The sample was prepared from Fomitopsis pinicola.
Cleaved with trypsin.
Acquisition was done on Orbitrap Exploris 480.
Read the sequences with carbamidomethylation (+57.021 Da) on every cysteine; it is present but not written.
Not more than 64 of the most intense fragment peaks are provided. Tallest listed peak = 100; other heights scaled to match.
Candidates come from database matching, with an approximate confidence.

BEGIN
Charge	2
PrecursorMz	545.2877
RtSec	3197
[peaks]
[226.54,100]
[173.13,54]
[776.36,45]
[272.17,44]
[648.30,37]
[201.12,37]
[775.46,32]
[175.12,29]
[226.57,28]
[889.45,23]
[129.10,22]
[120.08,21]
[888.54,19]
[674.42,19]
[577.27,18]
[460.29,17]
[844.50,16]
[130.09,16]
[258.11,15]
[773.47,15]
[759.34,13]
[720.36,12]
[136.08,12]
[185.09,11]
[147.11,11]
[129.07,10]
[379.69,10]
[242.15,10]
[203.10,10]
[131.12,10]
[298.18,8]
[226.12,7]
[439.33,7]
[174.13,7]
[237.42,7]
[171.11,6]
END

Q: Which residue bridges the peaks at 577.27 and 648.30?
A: The step is 71.03; alanine (A) has residue mass 71.04 and matches it.

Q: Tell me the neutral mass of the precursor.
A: In daltons, 1088.561, from (m/z − 1.00728) × 2.

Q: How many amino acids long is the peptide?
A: 9 residues long.

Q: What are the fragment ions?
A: 175.12 y1 +R, 577.27 y4 +TWD, 648.30 y5 +A, 776.36 y6 +Q, 889.45 y7 +I, 201.12 b2 +SL, 759.34 y6-NH3, 379.69 y6-H2O^2+, 173.13 a2

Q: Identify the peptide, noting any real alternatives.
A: SLIQATWDR
P(correct): 99%
Alternative assignments: n/a
Likely interfering peptide: TTLTTLALTR/2 at m/z 545.83, with 203.10 b2, 460.29 y4, 674.42 y6, 775.46 y7, 888.54 y8